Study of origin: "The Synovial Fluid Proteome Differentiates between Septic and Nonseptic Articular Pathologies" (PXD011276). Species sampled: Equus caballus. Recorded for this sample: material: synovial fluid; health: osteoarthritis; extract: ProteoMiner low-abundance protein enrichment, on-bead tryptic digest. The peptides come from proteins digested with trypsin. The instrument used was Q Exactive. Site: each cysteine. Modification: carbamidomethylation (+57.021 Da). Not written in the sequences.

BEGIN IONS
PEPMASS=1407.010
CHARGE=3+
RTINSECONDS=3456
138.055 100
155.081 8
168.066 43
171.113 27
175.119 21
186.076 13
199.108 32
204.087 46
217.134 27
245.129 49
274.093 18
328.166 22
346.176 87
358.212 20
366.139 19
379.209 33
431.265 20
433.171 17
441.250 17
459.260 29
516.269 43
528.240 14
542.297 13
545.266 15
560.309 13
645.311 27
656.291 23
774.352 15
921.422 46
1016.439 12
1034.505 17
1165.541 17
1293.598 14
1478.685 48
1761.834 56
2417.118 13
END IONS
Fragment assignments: {"y1 +R": 175.119, "y3 +GF": 379.209, "y4 +H": 516.269, "y5 +E": 645.311, "y6 +E": 774.352, "y7 +F": 921.422, "y8 +I": 1034.505, "y9 +M": 1165.541, "y10 +Q": 1293.598, "y12 +GQ": 1478.685, "y15 +PSV": 1761.834, "y22": 2417.118, "b2 +TP": 199.108, "b3 +F": 346.176, "b4 +I": 459.260, "b5 +T": 560.309, "b3-H2O": 328.166, "b4-H2O": 441.250, "b5-H2O": 542.297, "a2": 171.113, "a4": 431.265, "internal PG": 155.081, "internal PF-CO": 217.134, "internal PF": 245.129, "internal PFI": 358.212, "internal PGYD": 433.171, "internal PGTSGQ": 528.240}
Potential peptides:
- TPFITNPGYDNGNGIQLPGTSGQQPSVGQQMIFEEHGFR | probable
Modified residues: none | Matched intensity: 72% | Cleavages seen: 16 of 38 | Protein: Fibronectin (FN1, Q28377) | Precursor neutral mass: 4218.008 Da